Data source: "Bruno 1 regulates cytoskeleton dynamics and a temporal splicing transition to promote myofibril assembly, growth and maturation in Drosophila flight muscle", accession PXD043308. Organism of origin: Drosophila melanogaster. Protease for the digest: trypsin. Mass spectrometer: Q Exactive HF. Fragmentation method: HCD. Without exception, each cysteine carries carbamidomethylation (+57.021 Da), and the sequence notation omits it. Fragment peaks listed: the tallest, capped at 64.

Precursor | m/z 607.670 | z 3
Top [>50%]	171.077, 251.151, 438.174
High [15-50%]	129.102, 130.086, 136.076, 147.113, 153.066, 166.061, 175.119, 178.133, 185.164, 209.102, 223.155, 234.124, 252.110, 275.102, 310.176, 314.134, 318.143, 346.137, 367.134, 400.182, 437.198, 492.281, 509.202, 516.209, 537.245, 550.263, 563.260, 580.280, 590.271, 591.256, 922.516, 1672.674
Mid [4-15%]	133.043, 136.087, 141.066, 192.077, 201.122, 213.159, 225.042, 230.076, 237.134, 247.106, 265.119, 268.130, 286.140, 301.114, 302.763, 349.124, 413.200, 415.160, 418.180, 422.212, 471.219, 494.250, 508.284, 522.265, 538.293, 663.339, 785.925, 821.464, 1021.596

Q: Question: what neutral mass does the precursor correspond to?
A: 1819.988 Da; that is (m/z − 1.00728) times 3.

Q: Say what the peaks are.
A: y1 = 147.113 | y2 = 310.176 | y4 = 538.293 | y7 = 821.464 | y8 = 922.516 | y9 = 1021.596 | y14²⁺ = 785.925 | b2 = 251.151 | b6 = 663.339 | y1-H2O = 129.102 | y1-NH3 = 130.086 | a2 = 223.155 | int(PTD) = 314.134 | int(PTDV) = 413.200 | int(PTDVH) = 550.263 | immonium Y = 136.076

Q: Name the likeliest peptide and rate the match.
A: LHPTDVHVTAVLVEYK 0.99

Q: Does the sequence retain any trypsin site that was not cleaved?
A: It has none.

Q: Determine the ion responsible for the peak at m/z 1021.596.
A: The ion y9 gives the peak at m/z 1021.596; it corresponds to the last 9 residues (VTAVLVEYK), charge 1+.